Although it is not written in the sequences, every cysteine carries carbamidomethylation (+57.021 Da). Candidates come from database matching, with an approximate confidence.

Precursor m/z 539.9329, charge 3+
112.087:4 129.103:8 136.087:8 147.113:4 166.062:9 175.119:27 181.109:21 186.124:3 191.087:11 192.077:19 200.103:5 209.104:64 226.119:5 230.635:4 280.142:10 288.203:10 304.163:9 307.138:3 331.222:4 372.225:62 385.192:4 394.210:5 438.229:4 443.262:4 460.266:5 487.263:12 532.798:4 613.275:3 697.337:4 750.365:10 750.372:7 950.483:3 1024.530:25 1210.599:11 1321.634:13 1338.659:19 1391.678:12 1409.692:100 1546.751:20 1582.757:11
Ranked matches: {"AHAQADLAAHGDERR": "99%"}
Elemental formula: C65H104N26O23; Error: +0.1 ppm; Explained intensity: 61%; Bond coverage: 9 of 14; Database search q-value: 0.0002; Source protein: Aerobic cobaltochelatase subunit CobN (cobN, A0ABY3Z2L9); Location: 967-981; Taxon: Streptomyces rimosus; Residues the ladder does not order: A5-D6, L7-A9, H10-D12
Assigned peaks:
112.09: R-NH3 immonium
175.12: y1
181.11: a2
200.10: int AQ
209.10: b2
230.64: y3++
280.14: b3
331.22: y2
385.19: y6++
460.27: y3
1024.53: y9
1210.60: y11
1321.63: y12-NH3
1338.66: y12
1391.68: y13-H2O
1409.69: y13
1546.75: y14

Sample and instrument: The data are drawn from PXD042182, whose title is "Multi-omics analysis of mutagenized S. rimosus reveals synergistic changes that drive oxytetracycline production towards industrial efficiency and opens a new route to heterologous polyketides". organism=Streptomyces rimosus subsp. rimosus. The sample: material: cells. The proteins were cleaved with trypsin. MS instrument: Q Exactive HF. Multiply charged fragments may be listed at their singly charged m/z, since the data were charge-deconvoluted.